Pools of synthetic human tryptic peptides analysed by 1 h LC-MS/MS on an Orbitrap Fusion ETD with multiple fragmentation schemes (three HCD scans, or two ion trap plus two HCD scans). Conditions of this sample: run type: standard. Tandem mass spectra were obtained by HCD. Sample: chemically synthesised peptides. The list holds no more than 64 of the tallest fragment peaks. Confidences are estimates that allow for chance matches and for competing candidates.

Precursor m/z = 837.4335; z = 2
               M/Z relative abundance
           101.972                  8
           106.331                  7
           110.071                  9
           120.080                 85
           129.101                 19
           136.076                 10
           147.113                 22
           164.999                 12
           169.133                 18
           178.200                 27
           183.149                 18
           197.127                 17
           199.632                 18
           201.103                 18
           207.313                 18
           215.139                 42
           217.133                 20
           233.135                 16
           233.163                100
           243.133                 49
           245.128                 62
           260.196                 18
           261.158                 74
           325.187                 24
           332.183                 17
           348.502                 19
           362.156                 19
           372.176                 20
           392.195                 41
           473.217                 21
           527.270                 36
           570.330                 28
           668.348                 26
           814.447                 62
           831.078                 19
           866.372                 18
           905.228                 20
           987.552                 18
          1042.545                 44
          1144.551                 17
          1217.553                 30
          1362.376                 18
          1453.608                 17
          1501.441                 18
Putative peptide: FLLEEPMPFFYLK
Match probability: 0.99
Other possibilities: n/a
Molecular formula: C85H120N14O19S; Matched intensity: 45%; Backbone bonds with an ion: 6 of 12; Residues the ladder does not order: F1-L2, L3-E5, P6-M7, P8-F9, F10-Y11
Peak assignments: 120.080 -> imm. F; 129.101 -> y1-H2O; 136.076 -> imm. Y; 147.113 -> y1; 233.163 -> a2; 260.196 -> y2; 261.158 -> b2; 372.176 -> int(LEE); 392.195 -> int(PFF); 473.217 -> int(PMPF); 570.330 -> y4; 814.447 -> y6; 1042.545 -> y8